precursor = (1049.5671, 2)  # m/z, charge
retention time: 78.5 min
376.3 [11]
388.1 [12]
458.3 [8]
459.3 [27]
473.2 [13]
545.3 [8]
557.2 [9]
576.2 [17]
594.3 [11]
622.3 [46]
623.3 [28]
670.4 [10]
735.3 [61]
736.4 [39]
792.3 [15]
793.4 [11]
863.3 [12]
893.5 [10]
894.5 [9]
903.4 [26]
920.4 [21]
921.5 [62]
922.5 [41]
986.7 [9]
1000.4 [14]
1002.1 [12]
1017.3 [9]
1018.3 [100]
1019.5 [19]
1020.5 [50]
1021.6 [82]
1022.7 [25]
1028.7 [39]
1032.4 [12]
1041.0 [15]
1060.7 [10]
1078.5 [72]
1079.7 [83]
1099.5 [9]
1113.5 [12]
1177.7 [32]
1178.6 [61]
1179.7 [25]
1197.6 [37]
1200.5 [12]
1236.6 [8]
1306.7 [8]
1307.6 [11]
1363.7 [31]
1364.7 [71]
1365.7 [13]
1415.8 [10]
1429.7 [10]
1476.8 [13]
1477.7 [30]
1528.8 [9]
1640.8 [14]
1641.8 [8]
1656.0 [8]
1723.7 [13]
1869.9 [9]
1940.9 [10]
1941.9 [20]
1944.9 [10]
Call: [TMT6plex]-SAAYLWVGTGASEAEK[TMT6plex] (0.99)
Formula: C89[13C]8H150N20[15N]2O29; Precursor error: +2.3 ppm; Explained intensity: 48%; Cleavages seen: 10 of 15; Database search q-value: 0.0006; Protein: Gelsolin (GSN, P06396); Measured neutral mass: 2097.120 Da; Order not shown by the fragments: S1-A2, G10-A11, S12-E15
Annotated peaks: 1021.6 -> y8; 1078.5 -> y9; 921.5 -> b6; 735.3 -> b5; 1178.6 -> b9; 1020.5 -> b7; 622.3 -> b4; 922.5 -> b6 M+1; 1177.7 -> y10; 1363.7 -> y11; 459.3 -> b3; 903.4 -> y7-17 or b6-18; 1022.7 -> y8 M+1; 1179.7 -> b9 M+1; 920.4 -> y7; 792.3 -> y5; 1476.8 -> y12; 388.1 -> b2; 594.3 -> a4; 376.3 -> y1; 893.5 -> a6; 1306.7 -> b11

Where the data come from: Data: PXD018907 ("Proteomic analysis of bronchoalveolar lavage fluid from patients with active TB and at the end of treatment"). Sample species: Homo sapiens. The sample: material: bronchoalveolar lavage fluid supernatant; mixed groups: active TB pretreatment and end of treatment in one TMT set; extract: albumin and IgG depleted, C18 StageTip fractionated peptides; fraction: fraction 5. Proteolysis was carried out with trypsin. Recorded with CID fragmentation (instrument: Orbitrap Fusion Lumos). Expect fragment mass errors of up to 0.5 m/z.